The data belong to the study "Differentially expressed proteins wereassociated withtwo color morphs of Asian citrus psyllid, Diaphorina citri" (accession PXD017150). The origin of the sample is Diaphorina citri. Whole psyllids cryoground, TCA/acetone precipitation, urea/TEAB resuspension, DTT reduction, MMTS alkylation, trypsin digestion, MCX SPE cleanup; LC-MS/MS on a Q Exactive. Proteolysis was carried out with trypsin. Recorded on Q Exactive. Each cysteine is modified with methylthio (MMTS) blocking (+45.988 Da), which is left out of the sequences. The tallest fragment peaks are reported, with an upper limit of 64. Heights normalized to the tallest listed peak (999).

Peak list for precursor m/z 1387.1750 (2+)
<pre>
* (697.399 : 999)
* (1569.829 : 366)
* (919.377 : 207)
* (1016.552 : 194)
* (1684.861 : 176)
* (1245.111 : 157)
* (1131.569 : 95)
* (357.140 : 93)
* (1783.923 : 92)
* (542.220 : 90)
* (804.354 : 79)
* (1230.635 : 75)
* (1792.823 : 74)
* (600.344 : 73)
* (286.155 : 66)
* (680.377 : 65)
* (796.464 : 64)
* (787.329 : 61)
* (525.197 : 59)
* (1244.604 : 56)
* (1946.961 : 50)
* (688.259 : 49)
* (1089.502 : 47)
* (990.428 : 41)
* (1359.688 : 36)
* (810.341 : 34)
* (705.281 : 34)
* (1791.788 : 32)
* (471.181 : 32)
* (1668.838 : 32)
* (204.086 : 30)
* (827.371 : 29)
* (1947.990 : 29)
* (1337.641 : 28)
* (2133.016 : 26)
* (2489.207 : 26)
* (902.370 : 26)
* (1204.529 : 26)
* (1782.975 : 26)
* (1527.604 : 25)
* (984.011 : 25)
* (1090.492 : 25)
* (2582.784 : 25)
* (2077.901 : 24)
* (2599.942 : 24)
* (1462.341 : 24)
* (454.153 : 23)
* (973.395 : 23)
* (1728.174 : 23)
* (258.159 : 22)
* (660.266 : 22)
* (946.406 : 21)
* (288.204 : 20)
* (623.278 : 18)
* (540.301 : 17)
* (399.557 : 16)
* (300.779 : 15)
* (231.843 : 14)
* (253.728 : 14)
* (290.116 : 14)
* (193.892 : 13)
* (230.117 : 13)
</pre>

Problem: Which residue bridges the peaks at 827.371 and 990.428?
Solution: The residue matching the gap of 163.057 is tyrosine (Y), residue mass 163.063.

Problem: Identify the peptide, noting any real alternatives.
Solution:
1. VWPSGDNAYVDPLEVDGYVPPSQLR (confidence 99%)

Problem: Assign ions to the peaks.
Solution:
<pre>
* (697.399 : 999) y6
* (1569.829 : 366) y14
* (919.377 : 207) unknown
* (1016.552 : 194) y9
* (1684.861 : 176) y15
* (1245.111 : 157) y23^2 isotope
* (1131.569 : 95) y10
* (357.140 : 93) internal-PSGD
* (1783.923 : 92) y16
* (542.220 : 90) internal-PSGDNA
* (804.354 : 79) unknown
* (1230.635 : 75) y11
* (1792.823 : 74) unknown
* (600.344 : 73) y5
* (286.155 : 66) b2
* (680.377 : 65) y6-NH3
* (796.464 : 64) y7
* (787.329 : 61) unknown
* (525.197 : 59) unknown
* (1244.604 : 56) y23^2
* (1946.961 : 50) y17
* (688.259 : 49) unknown
* (1089.502 : 47) b10
* (990.428 : 41) b9
* (1359.688 : 36) y12
* (810.341 : 34) b8-NH3
* (705.281 : 34) unknown
* (1791.788 : 32) unknown
* (471.181 : 32) internal-PSGDN
* (1668.838 : 32) unknown
* (204.086 : 30) unknown
* (827.371 : 29) b8
* (1947.990 : 29) unknown
* (1337.641 : 28) y24^2
* (2133.016 : 26) unknown
* (2489.207 : 26) unknown
* (902.370 : 26) unknown
* (1204.529 : 26) b11
* (1782.975 : 26) unknown
* (1527.604 : 25) unknown
* (984.011 : 25) unknown
* (1090.492 : 25) unknown
* (2582.784 : 25) unknown
* (2077.901 : 24) unknown
* (2599.942 : 24) unknown
* (1462.341 : 24) unknown
* (454.153 : 23) unknown
* (973.395 : 23) b9-NH3
* (1728.174 : 23) unknown
* (258.159 : 22) a2
* (660.266 : 22) unknown
* (946.406 : 21) unknown
* (288.204 : 20) y2
* (623.278 : 18) unknown
* (540.301 : 17) unknown
* (399.557 : 16) unknown
* (300.779 : 15) unknown
* (231.843 : 14) unknown
* (253.728 : 14) unknown
* (290.116 : 14) unknown
* (193.892 : 13) unknown
* (230.117 : 13) unknown
</pre>